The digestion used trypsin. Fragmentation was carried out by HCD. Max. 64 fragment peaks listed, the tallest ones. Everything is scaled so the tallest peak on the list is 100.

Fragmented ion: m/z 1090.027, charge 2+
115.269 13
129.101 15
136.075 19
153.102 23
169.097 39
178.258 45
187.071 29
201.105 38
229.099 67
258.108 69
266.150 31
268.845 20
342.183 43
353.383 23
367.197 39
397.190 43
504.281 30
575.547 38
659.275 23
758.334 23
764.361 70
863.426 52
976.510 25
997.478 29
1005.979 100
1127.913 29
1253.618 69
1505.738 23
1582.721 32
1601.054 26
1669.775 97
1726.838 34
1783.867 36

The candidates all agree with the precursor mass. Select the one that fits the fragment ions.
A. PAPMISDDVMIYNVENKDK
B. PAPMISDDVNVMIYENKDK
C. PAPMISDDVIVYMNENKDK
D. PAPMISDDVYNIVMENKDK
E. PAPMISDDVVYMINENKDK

Which one? D, PAPMISDDVYNIVMENKDK. The matched b and y ions number 8 for A, 8 for B, 8 for C, 11 for D and 8 for E.

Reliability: 99%
Assigned peaks:
y(1)-H2O: 129.101
Imm-Y: 136.075
b(2): 169.097
int PM-CO: 201.105
int PM: 229.099
b(3): 266.150
int PMI: 342.183
b(4): 397.190
y(4): 504.281
y(6): 764.361
y(7): 863.426
y(8): 976.510
y(17)-NH3 2+: 997.478
y(17) 2+: 1005.979
y(10): 1253.618
y(13): 1582.721
y(14): 1669.775